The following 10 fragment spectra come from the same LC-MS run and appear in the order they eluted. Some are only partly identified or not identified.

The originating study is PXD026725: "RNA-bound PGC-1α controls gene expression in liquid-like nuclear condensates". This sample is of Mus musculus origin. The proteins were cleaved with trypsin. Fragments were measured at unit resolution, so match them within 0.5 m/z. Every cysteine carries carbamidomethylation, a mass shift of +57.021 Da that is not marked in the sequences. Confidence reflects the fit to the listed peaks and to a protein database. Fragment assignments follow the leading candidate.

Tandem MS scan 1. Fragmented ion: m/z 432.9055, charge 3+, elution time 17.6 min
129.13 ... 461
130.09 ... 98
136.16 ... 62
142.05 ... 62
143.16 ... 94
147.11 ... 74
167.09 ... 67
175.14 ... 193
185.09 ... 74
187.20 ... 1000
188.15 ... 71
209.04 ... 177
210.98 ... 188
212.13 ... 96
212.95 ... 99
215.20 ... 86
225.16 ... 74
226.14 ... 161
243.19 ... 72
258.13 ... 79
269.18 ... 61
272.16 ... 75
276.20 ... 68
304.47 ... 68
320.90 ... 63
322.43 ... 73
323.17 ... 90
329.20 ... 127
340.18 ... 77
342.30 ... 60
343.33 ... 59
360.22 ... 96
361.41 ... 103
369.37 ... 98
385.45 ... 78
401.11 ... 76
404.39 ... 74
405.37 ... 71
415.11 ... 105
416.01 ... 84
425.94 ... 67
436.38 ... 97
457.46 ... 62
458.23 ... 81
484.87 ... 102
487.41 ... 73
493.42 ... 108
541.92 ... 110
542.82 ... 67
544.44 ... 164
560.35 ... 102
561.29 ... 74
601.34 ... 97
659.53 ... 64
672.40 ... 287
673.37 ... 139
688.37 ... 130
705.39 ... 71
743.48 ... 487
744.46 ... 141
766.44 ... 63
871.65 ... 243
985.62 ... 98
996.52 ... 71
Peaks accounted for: 175.14 is y1, 272.16 is y2, 329.20 is y3, 457.46 is y4, 544.44 is y5, 672.40 is y6, 743.48 is y7, 871.65 is y8, 436.38 is y8 2+, 985.62 is y9, 493.42 is y9 2+, 541.92 is y10 2+, 215.20 is b2, 187.20 is a2, 673.37 is y6 isotope, 744.46 is y7 isotope
Sequence: TLPNKAQSQGPR
Confidence: 0.99
Close rivals: none in contention

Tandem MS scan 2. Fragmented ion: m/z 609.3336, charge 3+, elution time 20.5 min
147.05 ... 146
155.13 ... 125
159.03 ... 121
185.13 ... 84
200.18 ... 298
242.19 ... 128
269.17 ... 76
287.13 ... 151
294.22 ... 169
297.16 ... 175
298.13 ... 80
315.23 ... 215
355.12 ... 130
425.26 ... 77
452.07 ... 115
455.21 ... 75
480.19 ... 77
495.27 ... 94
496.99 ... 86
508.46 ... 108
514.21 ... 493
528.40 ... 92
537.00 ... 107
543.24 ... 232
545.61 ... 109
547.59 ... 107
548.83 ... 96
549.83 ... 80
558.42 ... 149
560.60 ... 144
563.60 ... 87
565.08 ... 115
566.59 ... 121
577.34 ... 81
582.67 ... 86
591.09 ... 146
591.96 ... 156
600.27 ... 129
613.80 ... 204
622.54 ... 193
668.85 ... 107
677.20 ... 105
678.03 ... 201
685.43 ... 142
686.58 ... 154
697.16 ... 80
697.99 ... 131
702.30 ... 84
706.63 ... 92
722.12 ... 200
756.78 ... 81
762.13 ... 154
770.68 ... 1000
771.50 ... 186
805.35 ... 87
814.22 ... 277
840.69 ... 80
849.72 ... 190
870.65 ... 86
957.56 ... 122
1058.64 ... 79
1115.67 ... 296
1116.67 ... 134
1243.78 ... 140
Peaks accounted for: 147.05 is y1, 315.23 is y3, 685.43 is y6, 870.65 is y8, 957.56 is y9, 1058.64 is y10, 1115.67 is y11, 558.42 is y11 2+, 1243.78 is y12, 622.54 is y12 2+, 686.58 is y13 2+, 722.12 is y14 2+, 770.68 is y15 2+, 514.21 is y15 3+, 814.22 is y16 2+, 543.24 is y16 3+, 849.72 is y17 2+, 287.13 is b4, 455.21 is b6, 297.16 is y3-H2O, 269.17 is b4-H2O, 200.18 is b3 or y2-H2O, 1116.67 is y11 isotope
Sequence: GAASPAQKGTSNATRIPAK
Confidence: 0.99
Close rivals: none in contention

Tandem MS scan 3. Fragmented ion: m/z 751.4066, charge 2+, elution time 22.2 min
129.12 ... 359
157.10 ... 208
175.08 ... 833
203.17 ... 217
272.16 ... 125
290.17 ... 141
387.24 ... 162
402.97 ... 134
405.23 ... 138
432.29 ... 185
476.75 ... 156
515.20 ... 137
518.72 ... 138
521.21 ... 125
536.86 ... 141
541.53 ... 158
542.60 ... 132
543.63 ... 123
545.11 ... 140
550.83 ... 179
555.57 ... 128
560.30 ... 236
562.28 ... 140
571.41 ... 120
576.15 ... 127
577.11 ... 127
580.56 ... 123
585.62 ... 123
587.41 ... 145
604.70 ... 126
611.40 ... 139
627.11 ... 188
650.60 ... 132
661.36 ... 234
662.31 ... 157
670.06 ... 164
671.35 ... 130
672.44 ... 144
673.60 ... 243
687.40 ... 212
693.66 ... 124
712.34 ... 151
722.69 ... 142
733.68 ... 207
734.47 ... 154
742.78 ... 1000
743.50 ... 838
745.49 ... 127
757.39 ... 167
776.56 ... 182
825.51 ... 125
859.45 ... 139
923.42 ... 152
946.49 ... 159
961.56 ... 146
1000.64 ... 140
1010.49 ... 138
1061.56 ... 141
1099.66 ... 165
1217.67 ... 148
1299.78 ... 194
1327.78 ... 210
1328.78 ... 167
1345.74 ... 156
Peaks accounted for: 175.08 is y1, 745.49 is y7, 961.56 is y9, 1217.67 is y11, 1345.74 is y12, 673.60 is y12 2+, 757.39 is b6, 1099.66 is b10, 1327.78 is b12, 157.10 is y1-H2O, 611.40 is b5-NH3, 1010.49 is b9-H2O, 129.12 is a1, 742.78 is precursor-H2O 2+, 1328.78 is b12 isotope
Sequence: RKQQSEISAAVER
Confidence: 0.99
Close rivals: none in contention

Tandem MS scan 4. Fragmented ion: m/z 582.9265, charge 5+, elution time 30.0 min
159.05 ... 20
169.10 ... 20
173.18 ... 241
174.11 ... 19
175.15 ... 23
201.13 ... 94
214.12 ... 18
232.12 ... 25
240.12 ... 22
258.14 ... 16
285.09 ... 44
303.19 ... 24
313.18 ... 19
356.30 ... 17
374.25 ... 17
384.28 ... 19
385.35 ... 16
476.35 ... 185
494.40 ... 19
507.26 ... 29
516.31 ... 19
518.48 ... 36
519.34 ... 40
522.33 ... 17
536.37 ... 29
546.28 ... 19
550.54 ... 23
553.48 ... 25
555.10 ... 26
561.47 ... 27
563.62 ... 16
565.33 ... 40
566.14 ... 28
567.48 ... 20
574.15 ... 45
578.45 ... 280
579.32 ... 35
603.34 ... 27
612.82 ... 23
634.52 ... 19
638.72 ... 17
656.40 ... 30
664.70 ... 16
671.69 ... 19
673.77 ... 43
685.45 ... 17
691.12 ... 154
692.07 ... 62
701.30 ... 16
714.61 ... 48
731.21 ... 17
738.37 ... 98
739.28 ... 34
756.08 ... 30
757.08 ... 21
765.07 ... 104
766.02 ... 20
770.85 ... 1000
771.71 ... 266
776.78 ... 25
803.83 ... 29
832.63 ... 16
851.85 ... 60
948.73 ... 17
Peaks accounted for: 175.15 is y1, 201.13 is b4 2+, 770.85 is b15 2+
Sequence: AIKSKNQSPTIQVSGIQLMIFWAPPR
Confidence: 0.45
Close rivals: none in contention

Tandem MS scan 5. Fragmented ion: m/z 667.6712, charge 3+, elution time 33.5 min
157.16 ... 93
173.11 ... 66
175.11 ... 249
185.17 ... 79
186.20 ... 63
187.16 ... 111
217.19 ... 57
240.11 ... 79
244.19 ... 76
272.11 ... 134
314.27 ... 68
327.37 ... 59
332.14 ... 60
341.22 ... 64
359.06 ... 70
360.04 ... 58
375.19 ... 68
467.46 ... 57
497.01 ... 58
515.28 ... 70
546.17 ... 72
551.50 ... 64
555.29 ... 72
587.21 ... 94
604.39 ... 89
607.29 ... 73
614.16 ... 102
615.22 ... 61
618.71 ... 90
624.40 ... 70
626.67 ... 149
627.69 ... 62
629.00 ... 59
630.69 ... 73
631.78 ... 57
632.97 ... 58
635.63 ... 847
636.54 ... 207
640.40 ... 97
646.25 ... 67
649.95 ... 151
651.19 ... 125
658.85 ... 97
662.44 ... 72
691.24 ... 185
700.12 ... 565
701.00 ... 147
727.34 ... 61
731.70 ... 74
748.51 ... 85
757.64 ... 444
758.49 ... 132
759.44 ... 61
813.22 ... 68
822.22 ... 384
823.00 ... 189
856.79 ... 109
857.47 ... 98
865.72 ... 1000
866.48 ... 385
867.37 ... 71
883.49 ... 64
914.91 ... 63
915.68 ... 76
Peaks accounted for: 175.11 is y1, 646.25 is y5, 587.21 is y10 2+, 635.63 is y11 2+, 700.12 is y12 2+, 757.64 is y13 2+, 822.22 is y14 2+, 865.72 is y15 2+, 173.11 is b2, 272.11 is b3, 359.06 is b4, 157.16 is y1-H2O, 748.51 is y13-H2O 2+, 341.22 is b4-H2O, 244.19 is a3
Sequence: GDVSEDEPSLGRLNQTKR
Confidence: 0.99
Close rivals: none in contention

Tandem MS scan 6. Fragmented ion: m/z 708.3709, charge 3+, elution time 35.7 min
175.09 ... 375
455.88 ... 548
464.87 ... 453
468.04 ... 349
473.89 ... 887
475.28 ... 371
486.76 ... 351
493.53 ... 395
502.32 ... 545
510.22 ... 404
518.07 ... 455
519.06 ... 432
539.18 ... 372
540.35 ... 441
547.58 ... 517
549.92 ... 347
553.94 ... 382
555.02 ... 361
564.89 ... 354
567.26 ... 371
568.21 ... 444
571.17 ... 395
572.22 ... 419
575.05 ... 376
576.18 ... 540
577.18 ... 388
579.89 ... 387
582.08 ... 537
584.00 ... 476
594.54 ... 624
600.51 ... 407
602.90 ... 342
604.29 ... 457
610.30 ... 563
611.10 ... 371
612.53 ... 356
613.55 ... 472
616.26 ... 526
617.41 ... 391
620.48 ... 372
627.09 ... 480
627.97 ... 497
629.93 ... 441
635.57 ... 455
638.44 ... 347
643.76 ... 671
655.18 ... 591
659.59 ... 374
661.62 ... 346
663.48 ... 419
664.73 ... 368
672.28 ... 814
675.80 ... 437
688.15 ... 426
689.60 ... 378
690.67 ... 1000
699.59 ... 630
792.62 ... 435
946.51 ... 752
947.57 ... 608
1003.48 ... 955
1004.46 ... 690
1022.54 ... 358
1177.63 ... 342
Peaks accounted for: 475.28 is y4, 576.18 is y5, 792.62 is y7, 946.51 is y9, 1003.48 is y10, 502.32 is y10 2+, 616.26 is y12 2+, 572.22 is b5, 1177.63 is b11, 1004.46 is y10 isotope
Sequence: KSKLDSFSQVGPGSETVTQK
Confidence: 0.90
Close rivals: none in contention

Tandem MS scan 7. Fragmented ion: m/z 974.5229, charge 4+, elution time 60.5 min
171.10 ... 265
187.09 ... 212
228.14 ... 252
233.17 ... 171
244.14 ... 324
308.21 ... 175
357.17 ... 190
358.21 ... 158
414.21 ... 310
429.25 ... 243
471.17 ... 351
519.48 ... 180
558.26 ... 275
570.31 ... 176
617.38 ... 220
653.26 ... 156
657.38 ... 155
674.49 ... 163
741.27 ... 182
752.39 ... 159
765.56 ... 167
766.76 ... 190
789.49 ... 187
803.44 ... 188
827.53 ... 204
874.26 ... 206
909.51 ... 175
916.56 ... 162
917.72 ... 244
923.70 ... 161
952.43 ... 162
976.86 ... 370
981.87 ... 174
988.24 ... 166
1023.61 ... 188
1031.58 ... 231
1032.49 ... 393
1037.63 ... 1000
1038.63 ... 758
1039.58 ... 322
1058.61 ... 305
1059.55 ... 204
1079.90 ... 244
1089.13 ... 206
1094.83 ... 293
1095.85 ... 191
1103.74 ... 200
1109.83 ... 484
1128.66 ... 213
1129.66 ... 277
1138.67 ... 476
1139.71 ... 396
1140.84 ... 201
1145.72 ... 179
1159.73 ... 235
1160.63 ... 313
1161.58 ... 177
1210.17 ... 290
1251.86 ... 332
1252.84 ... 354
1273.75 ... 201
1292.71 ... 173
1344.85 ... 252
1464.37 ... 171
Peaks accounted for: 827.53 is y7, 1037.63 is y9, 519.48 is y9 2+, 1138.67 is y10, 1251.86 is y11, 741.27 is y13 2+, 171.10 is b2, 228.14 is b3, 357.17 is b4, 414.21 is b5, 471.17 is b6, 570.31 is b7, 1023.61 is b30 3+, 244.14 is y2-H2O, 1159.73 is y21-H2O 2+, 653.26 is b8-H2O, 952.43 is b11-NH3, 1038.63 is y9 isotope, 1139.71 is y10 isotope
Sequence: [Acetyl]-AGGEGGVTLGQPHLSRQDLATLDVTKLTPLSHEVISR
Confidence: 0.90
Close rivals: none in contention

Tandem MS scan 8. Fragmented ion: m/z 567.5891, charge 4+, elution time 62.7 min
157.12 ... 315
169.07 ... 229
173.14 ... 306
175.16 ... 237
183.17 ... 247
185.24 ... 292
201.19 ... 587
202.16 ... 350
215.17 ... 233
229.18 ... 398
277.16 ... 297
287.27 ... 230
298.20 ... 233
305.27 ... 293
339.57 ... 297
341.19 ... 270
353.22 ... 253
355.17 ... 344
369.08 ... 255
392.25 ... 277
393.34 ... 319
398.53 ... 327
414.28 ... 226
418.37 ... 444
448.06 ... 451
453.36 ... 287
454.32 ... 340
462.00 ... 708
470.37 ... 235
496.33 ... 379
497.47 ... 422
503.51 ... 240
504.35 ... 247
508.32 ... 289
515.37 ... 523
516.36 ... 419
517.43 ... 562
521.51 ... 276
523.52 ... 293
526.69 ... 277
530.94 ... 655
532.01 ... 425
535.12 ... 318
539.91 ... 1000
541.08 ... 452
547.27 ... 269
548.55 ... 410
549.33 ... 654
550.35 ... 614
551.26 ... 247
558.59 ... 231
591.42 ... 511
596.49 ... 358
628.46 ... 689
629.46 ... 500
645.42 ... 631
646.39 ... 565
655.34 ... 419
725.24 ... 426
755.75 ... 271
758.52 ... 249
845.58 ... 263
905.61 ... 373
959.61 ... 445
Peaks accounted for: 305.27 is y3, 418.37 is y4, 517.43 is y5, 645.42 is y6, 758.52 is y7, 845.58 is y8, 959.61 is y9, 462.00 is b9 2+, 755.75 is b15 2+, 504.35 is b15 3+, 287.27 is y3-H2O, 508.32 is b5-H2O
Sequence: KVAKVEPAVSSIVNSIQVLASK
Confidence: 0.99
Close rivals: none in contention

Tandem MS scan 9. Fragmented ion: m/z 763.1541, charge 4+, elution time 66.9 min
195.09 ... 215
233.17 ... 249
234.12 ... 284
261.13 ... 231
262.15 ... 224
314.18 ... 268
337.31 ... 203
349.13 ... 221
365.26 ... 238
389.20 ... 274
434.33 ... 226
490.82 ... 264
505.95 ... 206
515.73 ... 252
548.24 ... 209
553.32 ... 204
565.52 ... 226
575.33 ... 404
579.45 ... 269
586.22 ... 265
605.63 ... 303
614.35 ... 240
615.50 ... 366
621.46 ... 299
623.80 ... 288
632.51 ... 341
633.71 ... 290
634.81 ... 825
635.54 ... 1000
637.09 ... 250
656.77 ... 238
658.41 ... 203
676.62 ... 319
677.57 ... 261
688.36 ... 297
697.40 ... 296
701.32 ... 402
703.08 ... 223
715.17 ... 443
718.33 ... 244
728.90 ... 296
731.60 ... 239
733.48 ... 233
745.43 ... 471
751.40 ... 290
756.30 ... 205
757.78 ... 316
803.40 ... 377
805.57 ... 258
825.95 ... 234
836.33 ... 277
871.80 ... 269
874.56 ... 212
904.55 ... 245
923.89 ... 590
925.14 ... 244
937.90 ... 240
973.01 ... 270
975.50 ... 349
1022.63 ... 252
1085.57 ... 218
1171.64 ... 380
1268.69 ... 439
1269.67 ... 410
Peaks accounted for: 575.33 is y5, 688.36 is y6, 803.40 is y7, 904.55 is y8, 975.50 is y9, 1171.64 is y11, 1268.69 is y12, 634.81 is y12 2+, 923.89 is y18 2+, 973.01 is y19 2+, 349.13 is b3, 548.24 is b6, 389.20 is b4-NH3, 718.33 is b8-H2O, 234.12 is a2, 1269.67 is y12 isotope
Sequence: NFSGAASTSLLGPPPGLLTPPVATDLSQNAR
Confidence: 0.90
Close rivals: none in contention

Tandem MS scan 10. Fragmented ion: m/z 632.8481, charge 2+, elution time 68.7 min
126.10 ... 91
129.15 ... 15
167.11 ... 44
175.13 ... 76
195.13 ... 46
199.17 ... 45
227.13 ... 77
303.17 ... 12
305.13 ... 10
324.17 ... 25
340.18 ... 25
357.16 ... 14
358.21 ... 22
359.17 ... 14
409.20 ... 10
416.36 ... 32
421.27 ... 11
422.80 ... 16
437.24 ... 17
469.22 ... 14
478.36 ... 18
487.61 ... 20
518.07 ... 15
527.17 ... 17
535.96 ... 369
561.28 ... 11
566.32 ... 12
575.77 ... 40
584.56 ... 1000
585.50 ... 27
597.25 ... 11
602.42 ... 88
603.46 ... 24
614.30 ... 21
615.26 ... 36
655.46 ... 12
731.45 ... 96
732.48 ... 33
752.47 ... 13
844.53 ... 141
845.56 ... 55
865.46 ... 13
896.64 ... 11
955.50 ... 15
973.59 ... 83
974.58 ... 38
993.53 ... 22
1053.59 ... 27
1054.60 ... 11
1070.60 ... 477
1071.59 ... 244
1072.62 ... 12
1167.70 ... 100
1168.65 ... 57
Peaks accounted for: 175.13 is y1, 993.53 is b8, 227.13 is b2-NH3, 340.18 is b3-NH3
Sequence: ENIRKHSQPR
Confidence: 0.85
Close rivals: none in contention